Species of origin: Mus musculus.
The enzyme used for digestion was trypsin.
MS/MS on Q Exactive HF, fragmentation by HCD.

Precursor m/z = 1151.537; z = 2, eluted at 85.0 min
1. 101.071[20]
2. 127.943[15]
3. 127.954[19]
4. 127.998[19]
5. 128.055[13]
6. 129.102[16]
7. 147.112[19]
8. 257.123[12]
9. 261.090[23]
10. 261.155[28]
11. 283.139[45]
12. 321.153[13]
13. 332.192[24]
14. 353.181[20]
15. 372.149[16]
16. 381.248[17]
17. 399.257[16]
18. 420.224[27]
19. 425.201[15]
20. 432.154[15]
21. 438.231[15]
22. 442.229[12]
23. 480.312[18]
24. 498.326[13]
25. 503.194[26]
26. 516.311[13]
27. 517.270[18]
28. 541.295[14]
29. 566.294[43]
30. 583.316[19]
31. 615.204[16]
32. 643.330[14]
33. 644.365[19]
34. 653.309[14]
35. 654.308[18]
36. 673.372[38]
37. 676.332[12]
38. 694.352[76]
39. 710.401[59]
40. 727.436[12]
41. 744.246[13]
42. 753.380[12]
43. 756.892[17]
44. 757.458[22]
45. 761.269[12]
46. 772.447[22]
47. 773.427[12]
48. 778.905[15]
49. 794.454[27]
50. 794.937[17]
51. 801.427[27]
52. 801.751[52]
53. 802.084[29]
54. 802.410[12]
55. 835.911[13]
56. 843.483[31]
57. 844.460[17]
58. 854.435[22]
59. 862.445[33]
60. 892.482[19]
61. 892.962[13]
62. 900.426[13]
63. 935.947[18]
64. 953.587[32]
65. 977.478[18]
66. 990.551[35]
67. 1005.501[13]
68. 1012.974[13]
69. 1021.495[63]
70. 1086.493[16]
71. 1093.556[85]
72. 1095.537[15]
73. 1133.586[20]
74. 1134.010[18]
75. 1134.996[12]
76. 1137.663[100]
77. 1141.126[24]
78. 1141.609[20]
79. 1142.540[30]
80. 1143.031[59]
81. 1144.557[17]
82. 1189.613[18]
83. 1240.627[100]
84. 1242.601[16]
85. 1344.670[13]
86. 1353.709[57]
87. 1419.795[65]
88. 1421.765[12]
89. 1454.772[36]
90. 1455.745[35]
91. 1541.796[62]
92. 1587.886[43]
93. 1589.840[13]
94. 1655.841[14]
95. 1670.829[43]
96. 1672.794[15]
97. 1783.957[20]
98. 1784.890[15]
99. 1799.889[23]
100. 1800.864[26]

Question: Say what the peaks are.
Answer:
| m/z | ion |
|---|---|
| 147.112 | y1 +K |
| 261.155 | y3 +GG |
| 332.192 | y4 +A |
| 517.270 | y6 +GQ |
| 673.372 | y7 +R |
| 772.447 | y8 +V |
| 843.483 | y9 +A |
| 990.551 | y10 +F |
| 1093.556 | y11 +C |
| 1240.627 | y12 +F |
| 1353.709 | y13 +L |
| 1454.772 | y14 +T |
| 1541.796 | y15 +S |
| 1670.829 | y16 +E |
| 835.911 | y16^2 |
| 1799.889 | y17 +E |
| 900.426 | y17^2 |
| 935.947 | y18^2 +A |
| 1021.495 | y20^2 +GN |
| 261.090 | b2 +ME |
| 432.154 | b4 +GN |
| 503.194 | b5 +A |
| 761.269 | b7 +EE |
| 129.102 | y1-18 |
| 1012.974 | y20-17^2 |
| 615.204 | b6-17 |
| 744.246 | b7-17 |
| 1142.540 | parent-18^2 |
| 1143.031 | parent-17^2 |
| 257.123 | GQA internal |
| 372.149 | EGNA internal |
| 101.071 | imm Q |

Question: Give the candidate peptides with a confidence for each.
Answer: MEGNAEESTLFCFAVRGQAGGK 0.99

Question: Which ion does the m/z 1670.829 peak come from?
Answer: m/z 1670.829 is assigned as y16, that is, the last 16 residues (ESTLFCFAVRGQAGGK), charge 1+.

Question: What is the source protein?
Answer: Clathrin heavy chain 1 (Cltc, Q68FD5), residues 206 to 227 (shared; other genes: 1).

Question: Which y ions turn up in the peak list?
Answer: y1, y3, y4, y6, y7, y8, y9, y10, y11, y12, y13, y14, y15, y16, y17, y18 and y20.

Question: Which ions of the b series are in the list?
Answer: b2, b4, b5 and b7.